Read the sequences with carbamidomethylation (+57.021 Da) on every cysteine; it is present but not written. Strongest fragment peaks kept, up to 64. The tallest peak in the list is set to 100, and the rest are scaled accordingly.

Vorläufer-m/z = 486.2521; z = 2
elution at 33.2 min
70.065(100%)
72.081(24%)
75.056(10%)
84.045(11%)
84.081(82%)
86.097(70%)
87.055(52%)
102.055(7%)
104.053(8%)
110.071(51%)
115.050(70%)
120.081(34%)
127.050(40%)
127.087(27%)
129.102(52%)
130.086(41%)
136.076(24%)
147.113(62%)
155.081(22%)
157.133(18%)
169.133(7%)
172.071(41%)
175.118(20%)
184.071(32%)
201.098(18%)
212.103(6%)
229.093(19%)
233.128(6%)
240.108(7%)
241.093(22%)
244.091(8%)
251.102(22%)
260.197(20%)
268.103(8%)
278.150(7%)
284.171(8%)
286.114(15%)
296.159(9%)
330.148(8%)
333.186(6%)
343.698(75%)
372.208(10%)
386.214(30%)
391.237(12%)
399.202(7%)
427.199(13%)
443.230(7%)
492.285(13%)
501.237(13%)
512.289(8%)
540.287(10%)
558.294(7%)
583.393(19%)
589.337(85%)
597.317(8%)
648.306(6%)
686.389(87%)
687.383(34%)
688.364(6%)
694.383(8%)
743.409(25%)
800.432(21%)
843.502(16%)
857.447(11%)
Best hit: GGGGGPPTMIK [99%]
PTMs: none
Chemical formula: C41H70N12O13S
Monoisotopic mass: 970.4906 Da
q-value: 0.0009
Protein: NADH dehydrogenase [ubiquinone] 1 beta subcomplex subunit 5, mitochondrial (MEDL_55364, A0A8S3UKI9)
Species: Mytilus edulis
Precursor neutral mass: 970.490 Da
Termini: one end was not made by the enzyme
Fragment annotation:
70.065(100%) (immonium P)
72.081(24%) (?)
75.056(10%) (?)
84.045(11%) (?)
84.081(82%) (immonium K-NH3)
86.097(70%) (immonium L/I)
87.055(52%) (a_2)
102.055(7%) (?)
104.053(8%) (immonium M)
110.071(51%) (?)
115.050(70%) (b_2)
120.081(34%) (?)
127.050(40%) (?)
127.087(27%) (int(GP-CO))
129.102(52%) (y_1-H2O)
130.086(41%) (y_1-NH3)
136.076(24%) (?)
147.113(62%) (y_1)
155.081(22%) (int(GP))
157.133(18%) (?)
169.133(7%) (?)
172.071(41%) (b_3)
175.118(20%) (?)
184.071(32%) (?)
201.098(18%) (a_4)
212.103(6%) (int(GGP))
229.093(19%) (b_4)
233.128(6%) (?)
240.108(7%) (?)
241.093(22%) (?)
244.091(8%) (?)
251.102(22%) (?)
260.197(20%) (y_2)
268.103(8%) (b_5-H2O)
278.150(7%) (int(PPT-H2O))
284.171(8%) (?)
286.114(15%) (b_5)
296.159(9%) (int(PPT))
330.148(8%) (int(PTM))
333.186(6%) (?)
343.698(75%) (y_6^2+)
372.208(10%) (y_7^2+)
386.214(30%) (?)
391.237(12%) (y_3)
399.202(7%) (?)
427.199(13%) (int(PPTM))
443.230(7%) (int(PTMI))
492.285(13%) (y_4)
501.237(13%) (?)
512.289(8%) (?)
540.287(10%) (int(PPTMI))
558.294(7%) (?)
583.393(19%) (?)
589.337(85%) (y_5)
597.317(8%) (?)
648.306(6%) (?)
686.389(87%) (y_6)
687.383(34%) (?)
688.364(6%) (?)
694.383(8%) (?)
743.409(25%) (y_7)
800.432(21%) (y_8)
843.502(16%) (?)
857.447(11%) (y_9)

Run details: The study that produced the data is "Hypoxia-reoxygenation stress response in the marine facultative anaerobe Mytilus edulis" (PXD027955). organism=Mytilus edulis. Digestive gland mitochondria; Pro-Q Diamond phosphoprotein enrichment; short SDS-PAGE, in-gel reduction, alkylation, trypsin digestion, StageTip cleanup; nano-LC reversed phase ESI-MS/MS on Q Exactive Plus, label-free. Recorded for this sample: material: digestive gland mitochondria; extract: phosphoprotein enrichment; treatment: hypoxia-reoxygenation (10 min anoxia, 15 min reoxygenation). Enzymatic digestion was performed using trypsin.